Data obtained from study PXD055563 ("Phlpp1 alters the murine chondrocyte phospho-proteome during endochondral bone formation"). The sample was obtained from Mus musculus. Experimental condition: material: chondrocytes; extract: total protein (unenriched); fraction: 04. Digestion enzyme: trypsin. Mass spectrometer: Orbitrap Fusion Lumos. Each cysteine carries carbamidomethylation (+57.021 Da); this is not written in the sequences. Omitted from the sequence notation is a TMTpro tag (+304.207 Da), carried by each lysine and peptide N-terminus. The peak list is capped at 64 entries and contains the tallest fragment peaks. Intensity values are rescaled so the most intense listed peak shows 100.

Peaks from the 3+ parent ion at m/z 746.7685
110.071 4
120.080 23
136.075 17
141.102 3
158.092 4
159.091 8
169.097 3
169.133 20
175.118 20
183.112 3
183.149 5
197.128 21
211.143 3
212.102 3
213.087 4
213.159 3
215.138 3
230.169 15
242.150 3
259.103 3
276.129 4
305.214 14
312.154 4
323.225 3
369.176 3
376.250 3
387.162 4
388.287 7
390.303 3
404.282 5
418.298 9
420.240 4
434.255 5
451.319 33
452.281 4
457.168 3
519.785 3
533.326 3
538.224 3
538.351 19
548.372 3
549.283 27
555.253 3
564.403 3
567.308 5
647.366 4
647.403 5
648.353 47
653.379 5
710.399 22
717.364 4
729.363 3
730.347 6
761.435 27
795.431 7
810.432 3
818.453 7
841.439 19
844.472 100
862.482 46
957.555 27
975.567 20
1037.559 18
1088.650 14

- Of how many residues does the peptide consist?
  Length: 15 residues.

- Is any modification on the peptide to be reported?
  Negative.

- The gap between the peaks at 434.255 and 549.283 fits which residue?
  Here the gap is 115.028, a match for aspartate (D) with its residue mass of 115.027.

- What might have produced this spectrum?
  1. EDVLTLLLPVMGDSK | 0.99

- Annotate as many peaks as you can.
  m/z 451.319: y1
m/z 538.351: y2
m/z 653.379: y3
m/z 710.399: y4
m/z 841.439: y5
m/z 1037.559: y7
m/z 434.255: b1
m/z 549.283: b2
m/z 648.353: b3
m/z 761.435: b4
m/z 862.482: b5
m/z 975.567: b6
m/z 1088.650: b7
m/z 567.308: y8-NH3++
m/z 844.472: b5-H2O
m/z 957.555: b6-H2O
m/z 169.133: int(PV-CO)
m/z 183.149: int(LP-CO)
m/z 197.128: int(PV)
m/z 211.143: int(LP)
m/z 213.159: int(VL)
m/z 215.138: int(LT)
m/z 305.214: whole tag

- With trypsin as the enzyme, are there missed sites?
  It has none.